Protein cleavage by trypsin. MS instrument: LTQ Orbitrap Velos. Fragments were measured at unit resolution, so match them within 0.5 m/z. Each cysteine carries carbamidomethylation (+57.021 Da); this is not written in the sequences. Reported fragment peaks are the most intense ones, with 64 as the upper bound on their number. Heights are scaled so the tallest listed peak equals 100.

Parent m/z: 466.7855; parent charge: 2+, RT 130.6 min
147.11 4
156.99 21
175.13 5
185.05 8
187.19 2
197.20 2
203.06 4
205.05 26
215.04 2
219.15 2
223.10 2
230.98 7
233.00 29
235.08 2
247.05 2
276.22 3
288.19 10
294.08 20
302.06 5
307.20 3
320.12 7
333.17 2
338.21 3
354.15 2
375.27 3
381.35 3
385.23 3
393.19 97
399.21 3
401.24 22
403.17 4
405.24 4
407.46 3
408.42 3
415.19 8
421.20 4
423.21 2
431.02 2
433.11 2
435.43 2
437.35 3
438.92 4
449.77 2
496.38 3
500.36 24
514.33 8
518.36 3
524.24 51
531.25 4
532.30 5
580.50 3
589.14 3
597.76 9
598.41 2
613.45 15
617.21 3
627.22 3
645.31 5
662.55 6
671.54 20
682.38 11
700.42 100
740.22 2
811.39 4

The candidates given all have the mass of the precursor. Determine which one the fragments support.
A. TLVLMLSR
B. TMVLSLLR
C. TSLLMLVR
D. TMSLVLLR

D
Matching b and y ions: 4 for A, 7 for B, 4 for C and 12 for D.

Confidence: confident
Marked peaks: 700.42 (y(6)) | 233.00 (b(2)) | 205.05 (a(2)) | 500.36 (y(4)) | 401.24 (y(3)) | 613.45 (y(5)) | 682.38 (y(6)-H2O) | 288.19 (y(2)) | 415.19 (b(4)-H2O) | 514.33 (b(5)-H2O) | 320.12 (b(3)) | 302.06 (b(3)-H2O) | 175.13 (y(1)) | 532.30 (b(5)) | 645.31 (b(6)) | 405.24 (a(4)) | 215.04 (b(2)-H2O) | 433.11 (b(4))